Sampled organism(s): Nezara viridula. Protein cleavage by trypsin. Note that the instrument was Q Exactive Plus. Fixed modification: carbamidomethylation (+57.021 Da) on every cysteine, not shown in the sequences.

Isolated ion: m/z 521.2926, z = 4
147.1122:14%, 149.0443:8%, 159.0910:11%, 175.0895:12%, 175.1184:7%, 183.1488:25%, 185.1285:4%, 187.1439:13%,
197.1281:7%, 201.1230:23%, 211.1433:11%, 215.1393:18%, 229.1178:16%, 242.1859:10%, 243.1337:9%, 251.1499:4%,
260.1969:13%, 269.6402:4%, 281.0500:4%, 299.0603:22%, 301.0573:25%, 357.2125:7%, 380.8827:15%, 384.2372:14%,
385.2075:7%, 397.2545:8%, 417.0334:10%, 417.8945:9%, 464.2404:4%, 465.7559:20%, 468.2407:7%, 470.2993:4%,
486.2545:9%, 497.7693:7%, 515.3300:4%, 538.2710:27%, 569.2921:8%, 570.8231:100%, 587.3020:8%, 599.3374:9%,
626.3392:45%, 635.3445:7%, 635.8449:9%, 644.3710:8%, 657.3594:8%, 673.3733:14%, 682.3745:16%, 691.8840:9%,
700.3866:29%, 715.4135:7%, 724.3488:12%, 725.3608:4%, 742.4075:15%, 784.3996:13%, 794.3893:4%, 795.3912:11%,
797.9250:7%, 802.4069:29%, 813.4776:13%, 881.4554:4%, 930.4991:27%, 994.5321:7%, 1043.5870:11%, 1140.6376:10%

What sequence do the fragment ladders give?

From precursor m/z 521.2926 and charge 4+, the neutral mass comes to 2081.141 Da.

Start at 19.018 (water plus a proton) and follow the y series from the C-terminus:
y1 147.1122: +128.0944 = K
y2 260.1969: +113.0847 = L/I
y3 397.2545: +137.0576 = H
y5 673.3733: +276.1188 = a mass that would fit E + F
y6 802.4069: +129.0336 = E
y7 930.4991: +128.0922 = K
y8 1043.5870: +113.0879 = L/I
y9 1140.6376: +97.0506 = P
What remains between the final y ion and the whole peptide (MH+)? 941.51 = a gap of unknown composition

The b series goes from the N-terminus, and its starting value is a proton (1.007):
b2 242.1859: +241.1786 = a mass that would fit K + L/I
b3 357.2125: +115.0266 = D
b4 470.2993: +113.0868 = L/I
b5 599.3374: +129.0381 = E
b6 700.3866: +101.0492 = T
b7 813.4776: +113.0910 = L/I

Across the two ladders, b 813.4776 to the complement of y 1140.6376: 129.04 = E

These singly charged ions give only part of the sequence: <gap 241.1786>DLETLEPLKE<gap 276.1188>HLK. L = Leu or Ile.

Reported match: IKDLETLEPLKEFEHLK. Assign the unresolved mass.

241.1786 = IK (calculated 241.179)
276.1188 = FE (calculated 276.111)
Peptide mass: 2081.141 Da (calculated).

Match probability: 99%
What each peak is:
147.1122 y1+
260.1969 y2+
397.2545 y3+
673.3733 y5+
802.4069 y6+
930.4991 y7+
465.7559 y7++
1043.5870 y8+
1140.6376 y9+
570.8231 y9++
380.8827 y9+++
635.3445 y10++
691.8840 y11++
742.4075 y12++
242.1859 b2+
357.2125 b3+
470.2993 b4+
599.3374 b5+
700.3866 b6+
813.4776 b7+
784.3996 y6-H2O+
626.3392 y10-H2O++
797.9250 y13-H2O++
682.3745 b6-H2O+
183.1488 internal-PL-CO
187.1439 internal-TL-CO
197.1281 internal-TL-H2O
201.1230 internal-DL-CO
211.1433 internal-PL
215.1393 internal-TL
229.1178 internal-DL
243.1337 internal-LE
251.1499 internal-HL
486.2545 internal-KDLE
635.8449 y10++ 13C